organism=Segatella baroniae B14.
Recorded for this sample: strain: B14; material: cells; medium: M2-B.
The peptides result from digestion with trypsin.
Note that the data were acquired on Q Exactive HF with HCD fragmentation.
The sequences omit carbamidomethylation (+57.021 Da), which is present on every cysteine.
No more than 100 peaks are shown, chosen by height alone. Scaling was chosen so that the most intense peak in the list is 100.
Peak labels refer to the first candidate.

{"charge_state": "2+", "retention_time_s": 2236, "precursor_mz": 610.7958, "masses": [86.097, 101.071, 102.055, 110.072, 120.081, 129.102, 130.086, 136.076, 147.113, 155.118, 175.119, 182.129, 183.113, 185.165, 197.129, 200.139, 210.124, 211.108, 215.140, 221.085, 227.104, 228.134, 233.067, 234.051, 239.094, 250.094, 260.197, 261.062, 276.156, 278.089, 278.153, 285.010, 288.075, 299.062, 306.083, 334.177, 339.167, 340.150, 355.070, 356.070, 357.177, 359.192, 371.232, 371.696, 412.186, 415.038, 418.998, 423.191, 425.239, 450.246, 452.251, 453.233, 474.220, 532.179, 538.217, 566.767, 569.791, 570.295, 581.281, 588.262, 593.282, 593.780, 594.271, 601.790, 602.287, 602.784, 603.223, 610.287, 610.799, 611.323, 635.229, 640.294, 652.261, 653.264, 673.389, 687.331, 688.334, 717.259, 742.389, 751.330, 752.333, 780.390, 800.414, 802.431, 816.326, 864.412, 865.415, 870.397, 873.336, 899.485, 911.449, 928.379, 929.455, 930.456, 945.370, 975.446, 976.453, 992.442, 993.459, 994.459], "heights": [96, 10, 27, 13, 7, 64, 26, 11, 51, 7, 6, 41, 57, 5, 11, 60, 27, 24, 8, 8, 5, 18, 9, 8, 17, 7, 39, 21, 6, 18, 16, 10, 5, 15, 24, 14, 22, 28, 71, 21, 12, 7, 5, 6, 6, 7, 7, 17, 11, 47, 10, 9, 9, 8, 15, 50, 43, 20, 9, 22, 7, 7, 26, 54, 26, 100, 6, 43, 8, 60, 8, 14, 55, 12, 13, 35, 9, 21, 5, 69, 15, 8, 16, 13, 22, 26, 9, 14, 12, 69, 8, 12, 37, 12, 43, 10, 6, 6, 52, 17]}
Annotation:
Imm-L/I	86.097
y6	751.330
y1-H2O	129.102
a2	200.139
y5	652.261
prec-H2O^2	601.790
y8	993.459
y1	147.113
y8-CH4SO	929.455
y6-CH4SO	687.331
b3-NH3	340.150
Imm-E	102.055
b2-H2O	210.124
prec-H2O^2 13C	602.287
y1-NH3	130.086
y7	864.412
b2-NH3	211.108
b3-H2O	339.167
y5-CH4SO	588.262
b2	228.134
y8 13C	994.459
y3	423.191
y7-CH4SO	800.414
y6 13C	752.333
y4	538.217
b3	357.177
y5 13C	653.264
y8-CH4SO 13C	930.456
y8-H2O	975.446
b4-H2O	452.251
a1	101.071
y6-CH4SO 13C	688.334
y7 13C	865.415
b4-NH3	453.233
y4-CH4SO	474.220
b7-H2O	780.390
prec^2	610.799
y5-NH3	635.229
y3-CH4SO	359.192
y2	276.156
y8-H2O 13C	976.453
Assignment: QVEIVNDM[Oxidation]EK [confident, 99%]
PTMs: oxidation on M8; Molecular formula: C50H85N13O20S; Precursor error: +1.3 ppm; Cleavages seen: 8 of 9; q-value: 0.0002; Neutral mass: 1219.577 Da; Residues whose order the peaks leave open: Q1-V2